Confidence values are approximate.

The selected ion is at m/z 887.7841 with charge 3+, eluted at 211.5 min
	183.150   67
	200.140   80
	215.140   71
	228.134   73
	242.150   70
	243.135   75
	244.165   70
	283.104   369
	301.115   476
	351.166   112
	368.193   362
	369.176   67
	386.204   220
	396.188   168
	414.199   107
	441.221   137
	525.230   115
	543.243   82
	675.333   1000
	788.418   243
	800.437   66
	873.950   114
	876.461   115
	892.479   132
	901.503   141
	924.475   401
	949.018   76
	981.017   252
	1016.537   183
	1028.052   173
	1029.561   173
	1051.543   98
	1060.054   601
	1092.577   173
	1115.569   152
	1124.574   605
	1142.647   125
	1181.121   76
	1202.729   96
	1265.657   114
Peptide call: EGNIESALTM(ox)TNELLQLLPHHER
P(correct): 0.99
Other contenders: n/a
Cleavages seen: 14 of 22
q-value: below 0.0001
Species: Drosophila melanogaster
Observed mass: 2660.330 Da
Order not fixed by the main ion series: E1-N3, T11-L14, P19-H20, H21-R23
Interpreted peaks: 200.140 internal NI-CO, 215.140 internal LT, 228.134 internal NI, 242.150 internal LQ, 243.135 internal IE, 283.104 b3-H2O+, 301.115 b3+, 386.204 y6-NH3++, 396.188 b4-H2O+, 414.199 b4+, 441.221 y3+, 525.230 b5-H2O+, 543.243 b5+, 675.333 y5+, 788.418 y6+, 800.437 y13++, 873.950 y14++, 892.479 y15-CH4SO++, 901.503 y7+, 924.475 y15++, 949.018 y16-CH4SO++, 981.017 y16++, 1016.537 y17++, 1028.052 y18-CH4SO++, 1029.561 y8+, 1051.543 y18-NH3++, 1060.054 y18++, 1092.577 y19-CH4SO++, 1115.569 y19-H2O++, 1124.574 y19++, 1142.647 y9+, 1181.121 y20++

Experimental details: In terms of species, the sample is from Drosophila melanogaster. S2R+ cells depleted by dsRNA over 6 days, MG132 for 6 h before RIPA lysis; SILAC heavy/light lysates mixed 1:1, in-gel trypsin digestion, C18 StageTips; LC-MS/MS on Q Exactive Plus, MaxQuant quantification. The sample: strain: S2R+; material: cells; genotype: control knockdown (lacZ dsRNA). Protein cleavage by trypsin. Instrument: Q Exactive Plus (fragmentation by HCD).